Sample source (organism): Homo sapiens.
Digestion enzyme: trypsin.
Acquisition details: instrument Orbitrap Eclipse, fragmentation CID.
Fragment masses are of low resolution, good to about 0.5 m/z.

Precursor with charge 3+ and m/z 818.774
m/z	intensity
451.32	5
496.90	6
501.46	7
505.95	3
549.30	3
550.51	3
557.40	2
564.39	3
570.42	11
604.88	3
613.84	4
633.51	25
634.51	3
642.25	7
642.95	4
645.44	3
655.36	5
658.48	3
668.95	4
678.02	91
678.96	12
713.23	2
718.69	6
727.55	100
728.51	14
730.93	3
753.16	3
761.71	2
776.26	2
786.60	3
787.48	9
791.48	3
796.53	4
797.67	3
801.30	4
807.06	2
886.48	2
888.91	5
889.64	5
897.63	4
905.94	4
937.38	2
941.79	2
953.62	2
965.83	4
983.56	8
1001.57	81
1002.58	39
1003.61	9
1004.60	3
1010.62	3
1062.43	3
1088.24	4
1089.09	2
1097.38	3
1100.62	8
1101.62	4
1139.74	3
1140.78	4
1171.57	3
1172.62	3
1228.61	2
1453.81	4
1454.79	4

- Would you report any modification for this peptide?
  Yep: a TMTpro tag on the N-terminus.

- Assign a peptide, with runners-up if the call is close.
  [+304.2071]-QSYLTLESGAVPLLEDTASR
Estimated confidence: 99%

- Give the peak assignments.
  549.30 → y5
570.42 → b7++
633.51 → b9-H2O++
655.36 → a3
658.48 → y13++
678.02 → b10++
727.55 → b11++
791.48 → y7
796.53 → b4
897.63 → b5
953.62 → b15++
983.56 → y9-H2O
1001.57 → y9
1002.58 → y9 13C
1010.62 → b6
1100.62 → y10
1101.62 → y10 13C
1139.74 → b7
1140.78 → b19++
1171.57 → y11
1172.62 → y11 13C
1228.61 → y12
1453.81 → b11
1454.79 → b11 13C

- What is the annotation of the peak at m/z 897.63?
  m/z 897.63 is assigned as b5, that is, the first 5 residues (QSYLT), charge 1+.

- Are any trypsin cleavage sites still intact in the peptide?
  None were missed.

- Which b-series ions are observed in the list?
  b4, b5, b6, b7, b10, b11, b15 and b19.

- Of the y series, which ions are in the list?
  y5, y7, y9, y10, y11, y12 and y13.